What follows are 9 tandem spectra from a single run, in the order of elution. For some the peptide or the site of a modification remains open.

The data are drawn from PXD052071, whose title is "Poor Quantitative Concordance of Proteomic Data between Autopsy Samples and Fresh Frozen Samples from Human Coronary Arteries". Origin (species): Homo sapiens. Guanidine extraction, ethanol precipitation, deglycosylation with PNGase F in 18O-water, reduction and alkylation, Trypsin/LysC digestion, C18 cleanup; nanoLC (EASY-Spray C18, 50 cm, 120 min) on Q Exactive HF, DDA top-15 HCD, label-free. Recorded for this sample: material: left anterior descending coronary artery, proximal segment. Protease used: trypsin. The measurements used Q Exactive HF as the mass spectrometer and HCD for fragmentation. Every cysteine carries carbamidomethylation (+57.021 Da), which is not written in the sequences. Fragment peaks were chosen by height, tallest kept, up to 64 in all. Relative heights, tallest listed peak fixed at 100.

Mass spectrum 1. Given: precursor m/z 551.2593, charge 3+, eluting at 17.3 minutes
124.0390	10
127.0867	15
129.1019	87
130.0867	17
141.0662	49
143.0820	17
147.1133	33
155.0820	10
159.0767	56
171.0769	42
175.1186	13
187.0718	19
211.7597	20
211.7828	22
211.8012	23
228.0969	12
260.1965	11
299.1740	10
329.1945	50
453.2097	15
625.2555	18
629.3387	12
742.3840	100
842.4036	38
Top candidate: GEPGGP[Oxidation]GADGVP[Oxidation]GKDGPR (long shot, 20%); alternatively GEP[Oxidation]GGPGADGVP[Oxidation]GKDGPR (long shot, 20%)
Precursor neutral mass: 1650.756 Da
Peak annotations for the leading candidate:
124.0390	10	none
127.0867	15	none
129.1019	87	none
130.0867	17	none
141.0662	49	none
143.0820	17	none
147.1133	33	none
155.0820	10	none
159.0767	56	a2
171.0769	42	none
175.1186	13	y1
187.0718	19	b2
211.7597	20	none
211.7828	22	none
211.8012	23	none
228.0969	12	int. GGP[Oxidation]
260.1965	11	none
299.1740	10	int. P[Oxidation]GK
329.1945	50	y3
453.2097	15	int. PGGP[Oxidation]GA
625.2555	18	none
629.3387	12	y6
742.3840	100	y7
842.4036	38	none

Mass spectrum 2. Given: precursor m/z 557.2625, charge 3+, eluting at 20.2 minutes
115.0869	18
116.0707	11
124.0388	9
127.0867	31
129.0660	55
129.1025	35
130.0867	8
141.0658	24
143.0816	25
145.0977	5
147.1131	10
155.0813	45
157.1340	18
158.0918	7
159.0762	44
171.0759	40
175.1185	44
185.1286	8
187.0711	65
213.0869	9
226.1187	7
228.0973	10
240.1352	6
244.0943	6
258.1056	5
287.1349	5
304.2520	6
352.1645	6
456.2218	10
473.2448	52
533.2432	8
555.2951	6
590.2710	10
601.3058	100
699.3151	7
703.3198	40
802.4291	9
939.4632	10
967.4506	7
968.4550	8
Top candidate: GAAGEPGRDGVP[Oxidation]GGP[Oxidation]GMR (toss-up, 40%)
Precursor neutral mass: 1668.766 Da
Peak annotations:
115.0869	18	none
116.0707	11	none
124.0388	9	none
127.0867	31	none
129.0660	55	b2
129.1025	35	none
130.0867	8	none
141.0658	24	none
143.0816	25	none
145.0977	5	none
147.1131	10	none
155.0813	45	none
157.1340	18	none
158.0918	7	y1-NH3
159.0762	44	none
171.0759	40	none
175.1185	44	y1
185.1286	8	none
187.0711	65	none
213.0869	9	none
226.1187	7	none
228.0973	10	int. P[Oxidation]GG
240.1352	6	none
244.0943	6	none
258.1056	5	none
287.1349	5	none
304.2520	6	none
352.1645	6	y7^2
456.2218	10	none
473.2448	52	none
533.2432	8	y5
555.2951	6	none
590.2710	10	y6
601.3058	100	none
699.3151	7	none
703.3198	40	y7
802.4291	9	none
939.4632	10	a11
967.4506	7	b11
968.4550	8	b11 isotope

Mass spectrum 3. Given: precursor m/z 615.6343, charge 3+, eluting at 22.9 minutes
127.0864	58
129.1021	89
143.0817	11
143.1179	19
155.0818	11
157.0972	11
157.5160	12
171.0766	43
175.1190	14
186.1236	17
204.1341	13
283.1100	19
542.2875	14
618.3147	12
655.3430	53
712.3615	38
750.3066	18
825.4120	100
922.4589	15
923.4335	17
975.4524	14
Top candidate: VGP[Oxidation]P[Oxidation]GPSGNAGPP[Oxidation]GP[Oxidation]P[Oxidation]GPAGK (long shot, 15%); alternatively VGPP[Oxidation]GP[Oxidation]SGNAGPP[Oxidation]GP[Oxidation]P[Oxidation]GPAGK (long shot, 15%)
Precursor neutral mass: 1843.881 Da
Peak annotations for the leading candidate:
127.0864	58	int. GP-CO
129.1021	89	a2
143.0817	11	int. GP[Oxidation]-CO
143.1179	19	none
155.0818	11	int. GP
157.0972	11	b2
157.5160	12	none
171.0766	43	int. GP[Oxidation]
175.1190	14	none
186.1236	17	y2-H2O
204.1341	13	y2
283.1100	19	none
542.2875	14	y6
618.3147	12	none
655.3430	53	y7
712.3615	38	y8
750.3066	18	none
825.4120	100	y9
922.4589	15	y10
923.4335	17	b11
975.4524	14	none

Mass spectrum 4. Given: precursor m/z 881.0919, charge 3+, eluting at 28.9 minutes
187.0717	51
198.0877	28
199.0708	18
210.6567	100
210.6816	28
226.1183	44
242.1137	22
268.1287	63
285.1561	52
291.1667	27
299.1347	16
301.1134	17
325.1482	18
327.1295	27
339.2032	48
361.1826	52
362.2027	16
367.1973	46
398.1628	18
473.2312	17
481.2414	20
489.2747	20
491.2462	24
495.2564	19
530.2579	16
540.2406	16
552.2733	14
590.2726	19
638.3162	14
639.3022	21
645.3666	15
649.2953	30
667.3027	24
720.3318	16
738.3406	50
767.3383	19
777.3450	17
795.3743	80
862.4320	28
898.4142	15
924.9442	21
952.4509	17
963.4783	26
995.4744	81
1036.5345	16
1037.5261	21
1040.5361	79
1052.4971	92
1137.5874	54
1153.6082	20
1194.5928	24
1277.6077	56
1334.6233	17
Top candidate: GEGGPP[Oxidation]GVAGP[Oxidation]P[Oxidation]GGSGPAGPP[Oxidation]GPQGVKGER (long shot, 15%); alternatively GEGGPP[Oxidation]GVAGPP[Oxidation]GGSGP[Oxidation]AGPP[Oxidation]GPQGVKGER (long shot, 15%)
Precursor neutral mass: 2640.254 Da
Peak annotations for the leading candidate:
187.0717	51	b2
198.0877	28	none
199.0708	18	none
210.6567	100	none
210.6816	28	none
226.1183	44	int. GPA
242.1137	22	int. AGP[Oxidation]
268.1287	63	int. GPP[Oxidation]
285.1561	52	int. QGV
291.1667	27	none
299.1347	16	int. GSGP
301.1134	17	b4
325.1482	18	int. GGPP[Oxidation]
327.1295	27	none
339.2032	48	none
361.1826	52	y3
362.2027	16	none
367.1973	46	int. PP[Oxidation]GV
398.1628	18	b5
473.2312	17	none
481.2414	20	none
489.2747	20	y4
491.2462	24	none
495.2564	19	int. PP[Oxidation]GVAG
530.2579	16	none
540.2406	16	none
552.2733	14	int. P[Oxidation]GPQGV
590.2726	19	none
638.3162	14	none
639.3022	21	none
645.3666	15	y6
649.2953	30	b8-H2O
667.3027	24	b8
720.3318	16	b9-H2O
738.3406	50	b9
767.3383	19	none
777.3450	17	b10-H2O
795.3743	80	b10
862.4320	28	none
898.4142	15	none
924.9442	21	none
952.4509	17	y21^2
963.4783	26	none
995.4744	81	none
1036.5345	16	none
1037.5261	21	y23^2
1040.5361	79	y10
1052.4971	92	none
1137.5874	54	y11
1153.6082	20	none
1194.5928	24	none
1277.6077	56	none
1334.6233	17	none

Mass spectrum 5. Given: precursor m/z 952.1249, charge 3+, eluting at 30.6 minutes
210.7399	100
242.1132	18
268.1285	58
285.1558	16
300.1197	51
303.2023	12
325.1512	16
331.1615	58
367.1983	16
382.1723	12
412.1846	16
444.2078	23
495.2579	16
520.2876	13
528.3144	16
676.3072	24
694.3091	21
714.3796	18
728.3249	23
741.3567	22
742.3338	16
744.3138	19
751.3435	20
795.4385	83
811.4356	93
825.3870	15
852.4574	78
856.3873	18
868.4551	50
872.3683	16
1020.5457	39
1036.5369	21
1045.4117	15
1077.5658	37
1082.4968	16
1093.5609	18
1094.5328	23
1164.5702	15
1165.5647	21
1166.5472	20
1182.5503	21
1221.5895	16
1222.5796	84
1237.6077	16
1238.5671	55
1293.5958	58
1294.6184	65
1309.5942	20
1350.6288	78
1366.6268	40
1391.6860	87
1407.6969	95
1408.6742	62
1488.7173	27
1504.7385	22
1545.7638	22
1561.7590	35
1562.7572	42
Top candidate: GAP[Oxidation]GEKGEGGPP[Oxidation]GVAGP[Oxidation]P[Oxidation]GGSGPAGPP[Oxidation]GPQGVK (long shot, 10%); alternatively GAP[Oxidation]GEKGEGGPP[Oxidation]GVAGPP[Oxidation]GGSGP[Oxidation]AGPP[Oxidation]GPQGVK (long shot, 10%); alternatively GAP[Oxidation]GEKGEGGP[Oxidation]P[Oxidation]GVAGPP[Oxidation]GGSGPAGPP[Oxidation]GPQGVK (long shot, 5%)
Precursor neutral mass: 2853.353 Da
Peak annotations for the leading candidate:
210.7399	100	none
242.1132	18	b3
268.1285	58	int. GPP[Oxidation]
285.1558	16	int. QGV
300.1197	51	int. P[Oxidation]GE
303.2023	12	y3
325.1512	16	int. GGPP[Oxidation]
331.1615	58	none
367.1983	16	int. PP[Oxidation]GV
382.1723	12	none
412.1846	16	none
444.2078	23	int. EKGE
495.2579	16	int. PP[Oxidation]GVAG
520.2876	13	none
528.3144	16	y5
676.3072	24	none
694.3091	21	none
714.3796	18	none
728.3249	23	none
741.3567	22	none
742.3338	16	b8
744.3138	19	none
751.3435	20	none
795.4385	83	y8
811.4356	93	none
825.3870	15	none
852.4574	78	y9
856.3873	18	b10
868.4551	50	none
872.3683	16	none
1020.5457	39	y11
1036.5369	21	none
1045.4117	15	none
1077.5658	37	y12
1082.4968	16	none
1093.5609	18	none
1094.5328	23	none
1164.5702	15	none
1165.5647	21	none
1166.5472	20	none
1182.5503	21	none
1221.5895	16	none
1222.5796	84	b14
1237.6077	16	none
1238.5671	55	none
1293.5958	58	b15
1294.6184	65	none
1309.5942	20	none
1350.6288	78	b16
1366.6268	40	none
1391.6860	87	y16
1407.6969	95	none
1408.6742	62	none
1488.7173	27	none
1504.7385	22	y17
1545.7638	22	none
1561.7590	35	y18
1562.7572	42	y18 isotope

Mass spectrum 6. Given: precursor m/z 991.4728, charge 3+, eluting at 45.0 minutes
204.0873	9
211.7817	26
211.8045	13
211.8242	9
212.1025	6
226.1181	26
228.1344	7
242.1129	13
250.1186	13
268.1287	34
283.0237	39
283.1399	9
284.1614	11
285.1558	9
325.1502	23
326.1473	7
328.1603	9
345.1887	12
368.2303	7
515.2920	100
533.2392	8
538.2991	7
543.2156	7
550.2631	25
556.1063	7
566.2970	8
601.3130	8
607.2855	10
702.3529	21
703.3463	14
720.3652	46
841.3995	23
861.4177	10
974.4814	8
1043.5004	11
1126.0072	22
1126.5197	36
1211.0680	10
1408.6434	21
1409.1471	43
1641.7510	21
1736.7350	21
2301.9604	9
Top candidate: GPP[Oxidation]GPQGLP[Oxidation]GLAGTAGEPGRDGNP[Oxidation]GSDGLP[Oxidation]GR (long shot, 20%); alternatively GPP[Oxidation]GPQGLPGLAGTAGEP[Oxidation]GRDGNP[Oxidation]GSDGLP[Oxidation]GR (long shot, 15%)
Precursor neutral mass: 2971.397 Da
Peak annotations for the leading candidate:
204.0873	9	none
211.7817	26	none
211.8045	13	none
211.8242	9	none
212.1025	6	none
226.1181	26	int. PQ
228.1344	7	none
242.1129	13	none
250.1186	13	b3-H2O
268.1287	34	b3
283.0237	39	none
283.1399	9	int. GPQ
284.1614	11	int. GLP[Oxidation]
285.1558	9	none
325.1502	23	b4
326.1473	7	none
328.1603	9	y3-NH3
345.1887	12	y3
368.2303	7	none
515.2920	100	y5
533.2392	8	b6-NH3
538.2991	7	none
543.2156	7	none
550.2631	25	b6
556.1063	7	none
566.2970	8	int. P[Oxidation]GPQGL
601.3130	8	none
607.2855	10	b7
702.3529	21	b8-H2O
703.3463	14	b8-NH3
720.3652	46	b8
841.3995	23	none
861.4177	10	none
974.4814	8	none
1043.5004	11	b23^2
1126.0072	22	none
1126.5197	36	none
1211.0680	10	none
1408.6434	21	none
1409.1471	43	none
1641.7510	21	none
1736.7350	21	none
2301.9604	9	none

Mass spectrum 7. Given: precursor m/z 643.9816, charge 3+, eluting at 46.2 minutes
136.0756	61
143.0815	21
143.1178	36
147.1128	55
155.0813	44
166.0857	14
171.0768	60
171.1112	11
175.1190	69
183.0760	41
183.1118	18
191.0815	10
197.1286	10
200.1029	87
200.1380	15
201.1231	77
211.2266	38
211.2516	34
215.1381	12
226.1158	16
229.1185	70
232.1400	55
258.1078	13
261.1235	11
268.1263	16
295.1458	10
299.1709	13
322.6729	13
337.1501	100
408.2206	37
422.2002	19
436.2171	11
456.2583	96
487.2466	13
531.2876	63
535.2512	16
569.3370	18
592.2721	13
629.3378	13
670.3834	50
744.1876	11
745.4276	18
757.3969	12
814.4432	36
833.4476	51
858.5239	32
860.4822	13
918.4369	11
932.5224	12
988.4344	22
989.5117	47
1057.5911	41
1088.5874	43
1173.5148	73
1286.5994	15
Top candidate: GPP[Oxidation]GPP[Oxidation]GPP[Oxidation]GEQGLP[Oxidation]GLEGR (toss-up, 60%)
Precursor neutral mass: 1928.923 Da
Peak annotations:
136.0756	61	none
143.0815	21	none
143.1178	36	none
147.1128	55	none
155.0813	44	b2
166.0857	14	none
171.0768	60	none
171.1112	11	none
175.1190	69	y1
183.0760	41	none
183.1118	18	none
191.0815	10	none
197.1286	10	none
200.1029	87	none
200.1380	15	none
201.1231	77	none
211.2266	38	none
211.2516	34	none
215.1381	12	none
226.1158	16	none
229.1185	70	none
232.1400	55	y2
258.1078	13	none
261.1235	11	none
268.1263	16	b3
295.1458	10	none
299.1709	13	int. QGL
322.6729	13	y6^2
337.1501	100	none
408.2206	37	none
422.2002	19	b5
436.2171	11	none
456.2583	96	y4-H2O
487.2466	13	none
531.2876	63	y5
535.2512	16	b6
569.3370	18	none
592.2721	13	b7
629.3378	13	none
670.3834	50	none
744.1876	11	none
745.4276	18	none
757.3969	12	none
814.4432	36	y8
833.4476	51	none
858.5239	32	none
860.4822	13	none
918.4369	11	none
932.5224	12	none
988.4344	22	b11
989.5117	47	none
1057.5911	41	none
1088.5874	43	none
1173.5148	73	b13
1286.5994	15	b14

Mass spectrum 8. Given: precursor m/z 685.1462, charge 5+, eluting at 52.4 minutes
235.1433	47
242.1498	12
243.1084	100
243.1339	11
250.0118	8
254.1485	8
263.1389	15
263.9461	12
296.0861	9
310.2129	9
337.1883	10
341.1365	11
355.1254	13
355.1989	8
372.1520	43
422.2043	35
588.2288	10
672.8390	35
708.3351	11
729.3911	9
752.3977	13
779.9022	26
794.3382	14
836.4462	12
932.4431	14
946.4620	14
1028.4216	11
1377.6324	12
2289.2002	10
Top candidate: NQELEDNVHISPN[Deamidated]GSIITIVGTRPSNHGTYR as its M+2 isotope (toss-up, 45%); alternatively NQELEDN[Deamidated]VHISPNGSIITIVGTRPSNHGTYR as its M+2 isotope (long shot, 10%)
Precursor neutral mass: 3420.695 Da (M+2 peak)
Peak annotations for the leading candidate:
235.1433	47	none
242.1498	12	none
243.1084	100	b2
243.1339	11	int. EL
250.0118	8	none
254.1485	8	none
263.1389	15	none
263.9461	12	none
296.0861	9	none
310.2129	9	none
337.1883	10	none
341.1365	11	none
355.1254	13	b3-NH3
355.1989	8	none
372.1520	43	b3
422.2043	35	y3-NH3
588.2288	10	none
672.8390	35	y12^2
708.3351	11	none
729.3911	9	y13^2
752.3977	13	none
779.9022	26	y14^2
794.3382	14	none
836.4462	12	y15^2
932.4431	14	none
946.4620	14	none
1028.4216	11	none
1377.6324	12	none
2289.2002	10	none

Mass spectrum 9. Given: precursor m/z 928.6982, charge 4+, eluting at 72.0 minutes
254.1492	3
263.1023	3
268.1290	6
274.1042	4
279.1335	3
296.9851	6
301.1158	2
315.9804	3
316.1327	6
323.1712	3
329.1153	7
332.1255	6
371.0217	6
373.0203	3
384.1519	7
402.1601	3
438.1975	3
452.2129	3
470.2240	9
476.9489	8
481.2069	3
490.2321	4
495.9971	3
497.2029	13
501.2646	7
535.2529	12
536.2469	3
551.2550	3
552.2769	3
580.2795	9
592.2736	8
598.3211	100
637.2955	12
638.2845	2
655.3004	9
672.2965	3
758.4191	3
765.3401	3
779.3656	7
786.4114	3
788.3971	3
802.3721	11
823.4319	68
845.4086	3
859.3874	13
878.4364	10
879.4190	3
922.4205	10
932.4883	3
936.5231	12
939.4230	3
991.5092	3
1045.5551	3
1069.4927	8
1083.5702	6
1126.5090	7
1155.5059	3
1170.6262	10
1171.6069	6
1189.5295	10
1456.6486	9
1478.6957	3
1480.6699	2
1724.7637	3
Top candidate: TGDAGPVGPP[Oxidation]GP[Oxidation]PGP[Oxidation]PGP[Oxidation]PGPPSAGFDFSFLPQPPQEK (long shot, 5%); alternatively TGDAGPVGP[Oxidation]PGPP[Oxidation]GP[Oxidation]PGP[Oxidation]PGPPSAGFDFSFLPQPPQEK (long shot, 5%); alternatively TGDAGPVGP[Oxidation]PGP[Oxidation]PGPP[Oxidation]GP[Oxidation]PGPPSAGFDFSFLPQPPQEK (long shot, 5%); alternatively TGDAGPVGP[Oxidation]PGP[Oxidation]PGP[Oxidation]PGPP[Oxidation]GPPSAGFDFSFLPQPPQEK (long shot, 5%)
Precursor neutral mass: 3710.764 Da
Peak annotations for the leading candidate:
254.1492	3	int. GPV
263.1023	3	int. FD
268.1290	6	int. GPP[Oxidation]
274.1042	4	b3
279.1335	3	none
296.9851	6	none
301.1158	2	none
315.9804	3	none
316.1327	6	none
323.1712	3	int. PQP
329.1153	7	none
332.1255	6	none
371.0217	6	none
373.0203	3	none
384.1519	7	b5-H2O
402.1601	3	b5
438.1975	3	int. P[Oxidation]GP[Oxidation]PG
452.2129	3	int. PPQE
470.2240	9	none
476.9489	8	none
481.2069	3	b6-H2O
490.2321	4	none
495.9971	3	none
497.2029	13	int. FDFS
501.2646	7	y4
535.2529	12	int. PP[Oxidation]GP[Oxidation]PG
536.2469	3	none
551.2550	3	none
552.2769	3	none
580.2795	9	b7-H2O
592.2736	8	none
598.3211	100	y5
637.2955	12	b8-H2O
638.2845	2	none
655.3004	9	b8
672.2965	3	none
758.4191	3	none
765.3401	3	none
779.3656	7	none
786.4114	3	none
788.3971	3	none
802.3721	11	none
823.4319	68	y7
845.4086	3	y15-H2O^2
859.3874	13	none
878.4364	10	none
879.4190	3	none
922.4205	10	b11
932.4883	3	none
936.5231	12	y8
939.4230	3	none
991.5092	3	none
1045.5551	3	none
1069.4927	8	none
1083.5702	6	y9
1126.5090	7	none
1155.5059	3	none
1170.6262	10	y10
1171.6069	6	none
1189.5295	10	b14
1456.6486	9	b17
1478.6957	3	none
1480.6699	2	none
1724.7637	3	none